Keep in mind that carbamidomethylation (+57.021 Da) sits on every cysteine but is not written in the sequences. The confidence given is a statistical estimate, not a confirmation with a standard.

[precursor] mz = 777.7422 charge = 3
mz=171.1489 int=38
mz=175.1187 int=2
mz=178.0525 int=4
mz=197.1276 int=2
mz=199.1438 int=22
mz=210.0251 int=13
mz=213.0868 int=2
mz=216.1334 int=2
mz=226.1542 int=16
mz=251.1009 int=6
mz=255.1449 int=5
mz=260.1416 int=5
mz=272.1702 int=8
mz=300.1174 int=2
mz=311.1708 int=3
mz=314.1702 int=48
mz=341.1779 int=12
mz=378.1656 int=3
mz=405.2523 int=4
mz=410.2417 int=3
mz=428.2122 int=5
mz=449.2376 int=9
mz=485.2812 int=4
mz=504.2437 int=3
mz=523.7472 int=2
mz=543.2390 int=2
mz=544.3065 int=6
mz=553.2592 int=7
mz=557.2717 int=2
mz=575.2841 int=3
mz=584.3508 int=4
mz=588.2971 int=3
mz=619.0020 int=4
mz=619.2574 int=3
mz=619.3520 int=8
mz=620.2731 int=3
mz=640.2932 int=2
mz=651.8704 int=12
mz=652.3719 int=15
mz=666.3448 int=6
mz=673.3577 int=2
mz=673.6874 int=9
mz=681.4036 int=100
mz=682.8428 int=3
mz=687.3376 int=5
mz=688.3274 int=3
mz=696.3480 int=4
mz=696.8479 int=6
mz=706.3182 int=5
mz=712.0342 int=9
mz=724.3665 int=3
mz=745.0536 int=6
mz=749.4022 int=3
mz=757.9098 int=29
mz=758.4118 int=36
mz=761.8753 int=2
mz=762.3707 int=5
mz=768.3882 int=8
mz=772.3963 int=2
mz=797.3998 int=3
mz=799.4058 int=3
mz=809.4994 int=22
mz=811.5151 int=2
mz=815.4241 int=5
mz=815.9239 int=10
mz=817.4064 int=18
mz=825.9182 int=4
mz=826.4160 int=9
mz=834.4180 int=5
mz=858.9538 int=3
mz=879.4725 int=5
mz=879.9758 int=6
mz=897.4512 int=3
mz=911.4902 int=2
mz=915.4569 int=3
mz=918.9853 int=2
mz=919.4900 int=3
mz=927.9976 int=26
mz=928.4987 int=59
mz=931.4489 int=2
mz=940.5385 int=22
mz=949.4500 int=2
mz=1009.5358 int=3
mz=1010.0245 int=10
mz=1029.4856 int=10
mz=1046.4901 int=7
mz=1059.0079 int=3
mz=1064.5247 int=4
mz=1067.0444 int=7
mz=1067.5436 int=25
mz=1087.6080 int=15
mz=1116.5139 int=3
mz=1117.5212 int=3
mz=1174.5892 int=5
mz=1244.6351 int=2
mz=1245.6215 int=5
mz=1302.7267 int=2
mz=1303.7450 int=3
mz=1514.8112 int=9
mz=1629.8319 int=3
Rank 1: VVDYPKDPDSKFMKPVNVPR
Posterior probability: 99%
Lower-ranked matches: none
Mods: none; Monoisotopic mass: 2330.2093 Da; Precursor mass error: -1.9 ppm; Intensity explained: 68%; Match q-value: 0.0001; Order taken from the database: P8-D9, N17-V18
Fragment ions: a(2) = 171.1489; y(1) = 175.1187; internal PV = 197.1276; b(2) = 199.1438; internal DP = 213.0868; internal SK = 216.1334; internal PK = 226.1542; y(2)-NH3 = 255.1449; internal MK = 260.1416; y(2) = 272.1702; internal PDS = 300.1174; internal PVN = 311.1708; b(3) = 314.1702; internal VDY = 378.1656; y(7)++ = 405.2523; internal PVNV = 410.2417; internal PDSK = 428.2122; y(4) = 485.2812; internal DYPK = 504.2437; y(9)++ = 544.3065; internal PKDPD = 553.2592; internal PDSKF = 575.2841; y(5) = 584.3508; internal PKDPDS = 640.2932; y(11)++ = 651.8704; y(11)++ 13C = 652.3719; y(17)+++ = 673.3577; y(6) = 681.4036; b(12)-H2O++ = 687.3376; b(12)++ = 696.3480; b(12)++ 13C = 696.8479; internal PDSKFM = 706.3182; y(13)-NH3++ = 749.4022; y(13)++ = 757.9098; y(13)++ 13C = 758.4118; b(7)-H2O = 799.4058; y(7) = 809.4994; y(14)++ = 815.4241; y(14)++ 13C = 815.9239; b(7) = 817.4064; b(14)++ = 825.9182; y(15)++ = 879.4725; y(15)++ 13C = 879.9758; b(16)-NH3++ = 915.4569; y(16)-H2O++ = 918.9853; y(16)-NH3++ = 919.4900; y(16)++ = 927.9976; y(8) = 940.5385; y(17)++ = 1009.5358; b(9) = 1029.4856; y(18)++ = 1067.0444; y(9) = 1087.6080; b(10) = 1116.5139; b(10) 13C = 1117.5212; y(11) = 1302.7267; y(13) = 1514.8112; y(14) = 1629.8319

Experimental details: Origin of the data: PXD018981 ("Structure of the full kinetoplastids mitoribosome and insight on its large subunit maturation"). Organisms in this study: Leishmania tarentolae and Trypanosoma cruzi cruzi. Enzyme used for proteolysis: trypsin. The experiment used Q Exactive as its mass spectrometer.